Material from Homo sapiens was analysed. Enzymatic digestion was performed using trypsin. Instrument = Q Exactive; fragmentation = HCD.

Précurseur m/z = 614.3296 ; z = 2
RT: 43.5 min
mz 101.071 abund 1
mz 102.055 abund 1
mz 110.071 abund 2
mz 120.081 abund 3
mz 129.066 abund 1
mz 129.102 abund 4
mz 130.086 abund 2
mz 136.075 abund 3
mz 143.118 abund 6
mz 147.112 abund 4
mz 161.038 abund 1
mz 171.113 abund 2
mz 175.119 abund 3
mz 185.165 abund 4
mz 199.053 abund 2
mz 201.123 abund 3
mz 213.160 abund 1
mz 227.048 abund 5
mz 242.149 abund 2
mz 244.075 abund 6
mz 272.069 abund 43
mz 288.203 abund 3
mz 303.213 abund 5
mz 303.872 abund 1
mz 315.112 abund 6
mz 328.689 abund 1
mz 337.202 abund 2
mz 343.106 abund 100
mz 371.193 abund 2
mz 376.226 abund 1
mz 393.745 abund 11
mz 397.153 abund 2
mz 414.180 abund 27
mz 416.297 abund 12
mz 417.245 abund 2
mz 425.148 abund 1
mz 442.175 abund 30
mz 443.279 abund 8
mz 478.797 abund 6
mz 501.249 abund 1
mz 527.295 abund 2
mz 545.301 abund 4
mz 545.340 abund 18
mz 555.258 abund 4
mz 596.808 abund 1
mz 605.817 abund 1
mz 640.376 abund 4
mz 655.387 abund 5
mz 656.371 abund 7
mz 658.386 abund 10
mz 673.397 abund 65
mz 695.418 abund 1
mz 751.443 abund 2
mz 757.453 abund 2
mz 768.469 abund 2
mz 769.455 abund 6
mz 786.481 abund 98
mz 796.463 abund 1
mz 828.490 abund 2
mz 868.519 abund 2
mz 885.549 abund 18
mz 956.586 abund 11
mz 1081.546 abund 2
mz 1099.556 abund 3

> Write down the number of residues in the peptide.
10 residues.

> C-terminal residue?
K = lysine.

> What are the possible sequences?
C(+57.02)Q(-17.03)AVIQELRK
P(correct): 90%

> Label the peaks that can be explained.
101.071  immonium Q
102.055  immonium E
129.102  y1-H2O+
130.086  y1-NH3+
143.118  int AV-CO
147.112  y1+
171.113  int AV
185.165  int VI-CO
213.160  int VI
242.149  int IQ
244.075  a2+
272.069  b2+
303.213  y2+
315.112  a3+
328.689  y5-NH3++
337.202  y5++
343.106  b3+
371.193  int IQE
393.745  y6++
414.180  a4+
416.297  y3+
425.148  b4-NH3+
442.175  b4+
443.279  y7++
478.797  y8++
527.295  int QELR
545.340  y4+
555.258  b5+
605.817  parent-NH3++
655.387  y5-H2O+
656.371  y5-NH3+
673.397  y5+
768.469  y6-H2O+
769.455  y6-NH3+
786.481  y6+
868.519  y7-NH3+
885.549  y7+
956.586  y8+
1081.546  b9+

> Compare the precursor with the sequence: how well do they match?
Taking 614.3293 as the calculated m/z, the error equals +0.4 ppm.